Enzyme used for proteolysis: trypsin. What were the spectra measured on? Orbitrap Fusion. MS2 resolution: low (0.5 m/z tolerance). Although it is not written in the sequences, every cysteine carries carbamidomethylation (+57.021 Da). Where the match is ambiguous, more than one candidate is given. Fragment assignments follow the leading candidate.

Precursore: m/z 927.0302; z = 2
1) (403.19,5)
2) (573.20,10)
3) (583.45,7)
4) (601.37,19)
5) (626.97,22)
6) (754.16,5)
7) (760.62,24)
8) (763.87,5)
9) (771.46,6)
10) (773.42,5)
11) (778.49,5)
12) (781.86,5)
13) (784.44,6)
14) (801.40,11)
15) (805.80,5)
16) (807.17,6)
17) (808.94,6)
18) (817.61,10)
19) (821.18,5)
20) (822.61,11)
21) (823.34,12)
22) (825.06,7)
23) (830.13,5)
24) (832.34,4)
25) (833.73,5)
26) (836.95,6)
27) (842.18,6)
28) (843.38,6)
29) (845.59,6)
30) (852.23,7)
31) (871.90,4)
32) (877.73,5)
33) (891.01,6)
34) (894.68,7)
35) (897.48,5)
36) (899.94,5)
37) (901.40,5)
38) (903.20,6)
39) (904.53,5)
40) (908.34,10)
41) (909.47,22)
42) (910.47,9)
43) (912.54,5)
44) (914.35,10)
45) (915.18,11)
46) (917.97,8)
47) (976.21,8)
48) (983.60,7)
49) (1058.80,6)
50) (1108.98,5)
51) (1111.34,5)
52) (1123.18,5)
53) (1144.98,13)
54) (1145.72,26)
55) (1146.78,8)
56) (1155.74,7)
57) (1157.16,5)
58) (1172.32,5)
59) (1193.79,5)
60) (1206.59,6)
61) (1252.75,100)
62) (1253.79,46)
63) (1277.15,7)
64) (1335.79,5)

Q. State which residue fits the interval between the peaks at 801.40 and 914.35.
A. The separation is 112.95, consistent with leucine or isoleucine (L/I) at residue mass 113.08.

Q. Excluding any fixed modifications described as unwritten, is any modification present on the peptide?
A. No, none.

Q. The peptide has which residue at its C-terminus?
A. Arginine, symbol R.

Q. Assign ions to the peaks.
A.
801.40 y7
914.35 y8
1155.74 y11
1252.75 y12
626.97 y12++
760.62 y15++
601.37 b6
1335.79 b14
784.44 y7-NH3
897.48 y8-NH3
983.60 y9-H2O
573.20 a6
917.97 prec-H2O++
1253.79 y12 13C

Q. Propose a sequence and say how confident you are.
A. GLYGPIPPGSLGLLTELR
ID confidence: confident, 99%
Other candidates: none

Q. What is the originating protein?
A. Protein kinase domain-containing protein (KP509_32G013600, A0A8T2QSK1), residues 88 to 105.